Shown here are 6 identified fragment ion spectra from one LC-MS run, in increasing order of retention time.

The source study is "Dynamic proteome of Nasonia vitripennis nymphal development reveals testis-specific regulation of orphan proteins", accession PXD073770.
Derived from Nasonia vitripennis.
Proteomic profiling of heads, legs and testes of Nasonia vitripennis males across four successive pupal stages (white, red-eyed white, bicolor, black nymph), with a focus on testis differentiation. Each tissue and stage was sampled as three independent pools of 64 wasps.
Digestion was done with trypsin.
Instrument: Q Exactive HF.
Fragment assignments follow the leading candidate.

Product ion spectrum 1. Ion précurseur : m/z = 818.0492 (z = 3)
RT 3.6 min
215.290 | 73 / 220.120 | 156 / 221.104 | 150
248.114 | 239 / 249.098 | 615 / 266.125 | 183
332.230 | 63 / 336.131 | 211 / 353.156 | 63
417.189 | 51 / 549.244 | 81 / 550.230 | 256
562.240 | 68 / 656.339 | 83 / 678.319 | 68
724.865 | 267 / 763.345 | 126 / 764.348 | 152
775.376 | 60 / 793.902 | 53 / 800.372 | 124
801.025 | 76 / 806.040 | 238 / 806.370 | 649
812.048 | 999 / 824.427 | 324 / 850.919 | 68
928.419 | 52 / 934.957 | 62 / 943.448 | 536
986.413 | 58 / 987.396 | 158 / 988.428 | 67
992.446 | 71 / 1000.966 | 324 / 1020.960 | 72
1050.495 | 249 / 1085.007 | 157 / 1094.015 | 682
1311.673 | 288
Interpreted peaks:
| m/z | ion |
|---|---|
| 248.114 | b(2)-H2O |
| 249.098 | b(2)-NH3 |
| 266.125 | b(2) |
| 332.230 | y(3) |
| 336.131 | b(3)-NH3 |
| 353.156 | b(3) |
| 549.244 | b(5)-H2O |
| 550.230 | b(5)-NH3 |
| 562.240 | b(10)-H2O++ |
| 656.339 | y(13)++ |
| 678.319 | PEHEGK internal |
| 724.865 | y(14)++ |
| 812.048 | prec-H2O+++ |
| 824.427 | y(7) |
| 943.448 | y(18)++ |
| 986.413 | b(9)-H2O |
| 987.396 | b(9)-NH3 |
| 992.446 | y(19)-NH3++ |
| 1000.966 | y(19)++ |
| 1050.495 | y(20)++ |
| 1085.007 | y(21)-H2O++ |
| 1094.015 | y(21)++ |
| 1311.673 | y(13) |
Peptide matches:
- QHSVDGENHHGGGTSKPEHEGKK (confidence 0.90)
Modifications: none | Mass error: -0.7 ppm | Residues the ladder does not order: Q1-H2, G6-H9, G11-K16, P17-E20, G21-K23

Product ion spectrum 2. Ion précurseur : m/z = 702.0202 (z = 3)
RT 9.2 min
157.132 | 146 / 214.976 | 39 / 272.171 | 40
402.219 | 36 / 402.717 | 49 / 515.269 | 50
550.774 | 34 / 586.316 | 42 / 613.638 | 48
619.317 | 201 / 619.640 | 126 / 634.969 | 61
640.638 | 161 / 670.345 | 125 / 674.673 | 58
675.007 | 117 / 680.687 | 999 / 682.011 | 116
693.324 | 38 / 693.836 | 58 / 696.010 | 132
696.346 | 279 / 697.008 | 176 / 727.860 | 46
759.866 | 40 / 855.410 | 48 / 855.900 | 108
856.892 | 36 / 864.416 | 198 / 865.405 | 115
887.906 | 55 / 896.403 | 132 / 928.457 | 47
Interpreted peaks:
| m/z | ion |
|---|---|
| 157.132 | a(2) |
| 272.171 | y(2) |
| 402.219 | y(6)++ |
| 515.269 | y(8)++ |
| 586.316 | b(6) |
| 680.687 | prec-CH4SO+++ |
| 693.836 | y(11)-NH3++ |
| 696.010 | prec-H2O+++ |
| 696.346 | prec-NH3+++ |
| 759.866 | y(12)++ |
| 864.416 | y(15)-CH4SO++ |
| 887.906 | y(15)-NH3++ |
| 896.403 | y(15)++ |
Peptide matches:
- ALKGTDDM(ox)RAPEHTHRPR (confidence 0.90)
Modifications: oxidation on M8 | Mass error: -0.2 ppm | Residues the ladder does not order: A1-K3, G4-D6, D7-A10, P11-E12, H13-R16, P17-R18

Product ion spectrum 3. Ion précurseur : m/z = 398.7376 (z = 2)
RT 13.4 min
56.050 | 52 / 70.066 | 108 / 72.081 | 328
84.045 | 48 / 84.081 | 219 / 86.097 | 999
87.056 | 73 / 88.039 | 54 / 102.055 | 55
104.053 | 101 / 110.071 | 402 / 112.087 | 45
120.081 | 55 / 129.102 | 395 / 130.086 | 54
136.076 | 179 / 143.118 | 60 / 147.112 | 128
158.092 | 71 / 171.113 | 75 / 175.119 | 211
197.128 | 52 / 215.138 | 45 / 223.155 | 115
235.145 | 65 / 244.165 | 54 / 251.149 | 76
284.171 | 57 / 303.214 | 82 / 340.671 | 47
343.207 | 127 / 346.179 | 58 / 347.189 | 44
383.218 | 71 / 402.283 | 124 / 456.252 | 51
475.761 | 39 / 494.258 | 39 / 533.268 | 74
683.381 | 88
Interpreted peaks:
| m/z | ion |
|---|---|
| 84.081 | imm(K-NH3) |
| 86.097 | imm(L/I) |
| 110.071 | imm(H) |
| 129.102 | y(1)-H2O |
| 130.086 | y(1)-NH3 |
| 143.118 | a(2) |
| 147.112 | y(1) |
| 171.113 | b(2) |
| 284.171 | y(2) |
| 456.252 | y(4) |
| 683.381 | y(7) |
Peptide matches:
- IGGIATHK (confidence 0.99)
Modifications: none | Mass error: +0.5 ppm | Residues the ladder does not order: G3-I4, A5-T6

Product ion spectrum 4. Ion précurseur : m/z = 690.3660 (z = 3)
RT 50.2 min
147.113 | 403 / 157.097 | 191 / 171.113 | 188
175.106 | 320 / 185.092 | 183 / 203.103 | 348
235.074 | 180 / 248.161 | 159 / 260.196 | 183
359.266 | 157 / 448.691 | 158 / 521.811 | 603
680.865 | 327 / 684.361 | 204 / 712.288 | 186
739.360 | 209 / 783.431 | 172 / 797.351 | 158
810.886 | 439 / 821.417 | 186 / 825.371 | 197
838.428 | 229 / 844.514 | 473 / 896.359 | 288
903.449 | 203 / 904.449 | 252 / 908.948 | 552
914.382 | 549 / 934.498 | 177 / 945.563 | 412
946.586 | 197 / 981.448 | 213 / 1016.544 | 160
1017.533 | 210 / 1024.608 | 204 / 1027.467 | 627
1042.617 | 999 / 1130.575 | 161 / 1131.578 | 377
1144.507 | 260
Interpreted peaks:
| m/z | ion |
|---|---|
| 147.113 | y(1) |
| 175.106 | a(2) |
| 185.092 | b(2)-H2O |
| 203.103 | b(2) |
| 260.196 | y(2) |
| 359.266 | y(3) |
| 448.691 | b(8)-H2O++ |
| 521.811 | y(10)++ |
| 684.361 | prec-H2O+++ |
| 844.514 | y(8) |
| 914.382 | b(8) |
| 945.563 | y(9) |
| 1024.608 | y(10)-H2O |
| 1027.467 | b(9) |
| 1042.617 | y(10) |
Peptide matches:
- TTEETHSQLPTGETVVVLK (confidence 0.90)
Modifications: none | Mass error: +3.6 ppm | Residues the ladder does not order: E3-Q8, G12-V16

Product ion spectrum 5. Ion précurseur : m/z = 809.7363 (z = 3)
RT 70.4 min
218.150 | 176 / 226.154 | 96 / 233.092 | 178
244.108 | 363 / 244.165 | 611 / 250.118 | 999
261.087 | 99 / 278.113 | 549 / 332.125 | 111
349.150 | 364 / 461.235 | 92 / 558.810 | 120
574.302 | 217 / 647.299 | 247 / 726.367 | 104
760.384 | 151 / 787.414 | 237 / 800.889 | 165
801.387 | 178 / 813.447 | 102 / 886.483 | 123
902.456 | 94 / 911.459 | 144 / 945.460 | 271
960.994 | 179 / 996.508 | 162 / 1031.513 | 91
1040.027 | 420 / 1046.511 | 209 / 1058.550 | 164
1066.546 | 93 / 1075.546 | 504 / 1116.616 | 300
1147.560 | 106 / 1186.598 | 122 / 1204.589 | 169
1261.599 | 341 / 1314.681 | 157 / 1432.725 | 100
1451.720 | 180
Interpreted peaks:
| m/z | ion |
|---|---|
| 218.150 | y(2) |
| 250.118 | a(2) |
| 261.087 | b(2)-NH3 |
| 278.113 | b(2) |
| 332.125 | b(3)-NH3 |
| 349.150 | b(3) |
| 461.235 | y(4) |
| 647.299 | y(6) |
| 726.367 | y(13)++ |
| 760.384 | y(7) |
| 902.456 | y(16)-H2O++ |
| 911.459 | y(16)++ |
| 945.460 | y(9) |
| 960.994 | y(17)++ |
| 996.508 | y(18)++ |
| 1031.513 | y(19)-NH3++ |
| 1040.027 | y(19)++ |
| 1058.550 | y(10) |
| 1066.546 | y(20)-H2O++ |
| 1075.546 | y(20)++ |
| 1186.598 | y(11) |
| 1451.720 | y(13) |
Peptide matches:
- NYASAVEQLHQQLGQLGEQDAK (confidence 0.99)
Modifications: none | Mass error: +1.8 ppm | Residues the ladder does not order: N1-Y2, E7-L9, H10-Q11, G14-Q15, G17-E18, Q19-D20, A21-K22
Likely interfering peptide: WGLGGTC(cam)VNVGC(cam)IPK (2+, m/z 809.40): b(2) 244.108, y(2) 244.165, y(5) 574.302, y(7) 787.414, y(8) 886.483, y(9) 1046.511, y(10) 1147.560, y(12) 1261.599

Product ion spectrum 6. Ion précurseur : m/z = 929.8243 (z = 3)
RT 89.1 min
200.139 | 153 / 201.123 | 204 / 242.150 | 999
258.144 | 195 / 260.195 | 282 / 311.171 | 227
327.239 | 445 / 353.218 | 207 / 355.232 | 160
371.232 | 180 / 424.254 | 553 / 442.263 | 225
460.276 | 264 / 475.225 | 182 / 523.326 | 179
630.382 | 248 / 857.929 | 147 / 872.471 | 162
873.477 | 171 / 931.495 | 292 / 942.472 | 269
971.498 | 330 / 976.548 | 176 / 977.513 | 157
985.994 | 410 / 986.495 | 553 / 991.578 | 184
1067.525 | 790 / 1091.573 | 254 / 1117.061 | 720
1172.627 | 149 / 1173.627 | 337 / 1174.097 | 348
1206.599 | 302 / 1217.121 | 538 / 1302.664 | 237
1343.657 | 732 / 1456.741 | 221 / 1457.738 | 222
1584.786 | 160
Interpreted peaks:
| m/z | ion |
|---|---|
| 201.123 | LS internal |
| 242.150 | b(3) |
| 258.144 | GLS internal |
| 260.195 | y(2) |
| 327.239 | a(4) |
| 355.232 | b(4) |
| 371.232 | y(3)-H2O |
| 424.254 | b(5)-H2O |
| 442.263 | b(5) |
| 460.276 | y(4) |
| 630.382 | y(6) |
| 942.472 | y(17)++ |
| 976.548 | y(9) |
| 985.994 | y(18)++ |
| 986.495 | y(18)++ isotope |
| 1067.525 | y(19)++ |
| 1091.573 | y(10) |
| 1117.061 | y(20)++ |
| 1206.599 | y(11) |
| 1217.121 | y(22)++ |
| 1343.657 | y(12) |
| 1456.741 | y(13) |
| 1457.738 | y(13) isotope |
| 1584.786 | y(14) |
Peptide matches:
- ALGLSIVYSGLEQIHDDAFQGLAELK (confidence 0.99)
Modifications: none | Mass error: +0.7 ppm | Residues the ladder does not order: A1-G3, G10-E12, A18-Q20, G21-L22, A23-E24, L25-K26